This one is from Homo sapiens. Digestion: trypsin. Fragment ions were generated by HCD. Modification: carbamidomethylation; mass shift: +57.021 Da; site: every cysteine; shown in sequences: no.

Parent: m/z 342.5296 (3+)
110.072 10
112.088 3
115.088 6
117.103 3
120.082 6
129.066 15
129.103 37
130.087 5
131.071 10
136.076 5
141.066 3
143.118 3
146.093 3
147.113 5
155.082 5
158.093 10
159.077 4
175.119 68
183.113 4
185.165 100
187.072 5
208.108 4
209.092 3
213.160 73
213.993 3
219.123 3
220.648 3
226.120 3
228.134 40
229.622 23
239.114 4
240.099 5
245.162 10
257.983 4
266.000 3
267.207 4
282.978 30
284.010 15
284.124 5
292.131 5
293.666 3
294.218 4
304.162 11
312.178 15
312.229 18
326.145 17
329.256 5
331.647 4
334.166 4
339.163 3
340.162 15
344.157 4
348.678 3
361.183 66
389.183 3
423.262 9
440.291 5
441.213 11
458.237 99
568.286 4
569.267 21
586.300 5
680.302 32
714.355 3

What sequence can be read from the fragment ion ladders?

Precursor record: m/z 342.5296 | charge 3+ | neutral mass 1024.567 Da.

y ladder as read from the C-terminus, with water plus a proton (19.018) as the base:
y1 175.119: +156.101 = R
y2 304.162: +129.043 = E
y3 361.183: +57.021 = G
y4 458.237: +97.054 = P
y5 586.300: +128.063 = Q
y6 714.355: +128.055 = Q
Last y ion to MH+: 311.22 = an unresolved gap

Reading from the N-terminal end, the b series starts at a proton (1.007):
b2 213.160: +212.153 = tentatively L/I + V, order unknown
b3 312.229: +99.069 = V
b4 440.291: +128.062 = Q

Putting the steps together: (212.153 Da)VQQPGER. This is not a full sequence.

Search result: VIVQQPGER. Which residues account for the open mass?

VI weighs 212.152, for the gap of 212.153.
Its calculated mass is 1024.567 Da, and the precursor gives 1024.567.

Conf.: 99%
Explained peaks: 175.119 [y(1)], 304.162 [y(2)], 361.183 [y(3)], 458.237 [y(4)], 229.622 [y(4)^2+], 586.300 [y(5)], 714.355 [y(6)], 213.160 [b(2)], 312.229 [b(3)], 440.291 [b(4)], 158.093 [y(1)-NH3], 344.157 [y(3)-NH3], 441.213 [y(4)-NH3], 568.286 [y(5)-H2O], 569.267 [y(5)-NH3], 348.678 [y(6)-H2O^2+], 294.218 [b(3)-H2O], 423.262 [b(4)-NH3], 185.165 [a(2)], 155.082 [internal PG], 159.077 [internal GE-CO], 187.072 [internal GE], 226.120 [internal QP], 228.134 [internal VQ], 284.124 [internal PGE], 112.088 [imm R-NH3]